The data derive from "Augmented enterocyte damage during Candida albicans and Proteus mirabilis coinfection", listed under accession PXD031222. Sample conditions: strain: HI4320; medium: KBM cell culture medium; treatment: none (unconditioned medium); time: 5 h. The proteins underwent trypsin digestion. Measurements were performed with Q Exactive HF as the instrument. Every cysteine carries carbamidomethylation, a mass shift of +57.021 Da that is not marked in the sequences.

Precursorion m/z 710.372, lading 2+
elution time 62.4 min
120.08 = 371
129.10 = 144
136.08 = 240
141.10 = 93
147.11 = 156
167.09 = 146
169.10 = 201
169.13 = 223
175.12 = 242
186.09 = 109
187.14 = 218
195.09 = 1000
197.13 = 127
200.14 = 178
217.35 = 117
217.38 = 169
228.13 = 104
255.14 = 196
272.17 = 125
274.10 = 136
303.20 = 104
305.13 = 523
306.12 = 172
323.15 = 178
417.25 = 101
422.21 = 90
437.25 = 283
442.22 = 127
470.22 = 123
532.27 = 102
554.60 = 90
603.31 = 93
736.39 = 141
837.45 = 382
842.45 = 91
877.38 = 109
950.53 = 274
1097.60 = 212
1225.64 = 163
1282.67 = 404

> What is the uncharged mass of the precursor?
1418.729 Da. Working: subtract the proton mass 1.00728 from the m/z, then multiply by 2.

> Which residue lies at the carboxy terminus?
It is arginine (R).

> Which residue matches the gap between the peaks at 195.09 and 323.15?
The difference is 128.06, which corresponds to glutamine (Q), residue mass 128.06.

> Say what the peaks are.
* 175.12 = y1 +R
* 272.17 = y2 +P
* 736.39 = y6
* 837.45 = y7 +T
* 950.53 = y8 +I
* 1097.60 = y9 +F
* 1225.64 = y10 +Q
* 1282.67 = y11 +G
* 195.09 = b2 +HG
* 323.15 = b3 +Q
* 470.22 = b4 +F
* 255.14 = y2-NH3
* 305.13 = b3-H2O
* 306.12 = b3-NH3
* 167.09 = a2
* 442.22 = a4
* 186.09 = int GQ
* 120.08 = Imm-F
* 136.08 = Imm-Y

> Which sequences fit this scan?
  HGQFITTYLSPR (firm)

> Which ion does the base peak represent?
mz=195.09; ion=b2; description=the first 2 residues (HG), charge 1+

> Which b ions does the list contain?
b2, b3 and b4.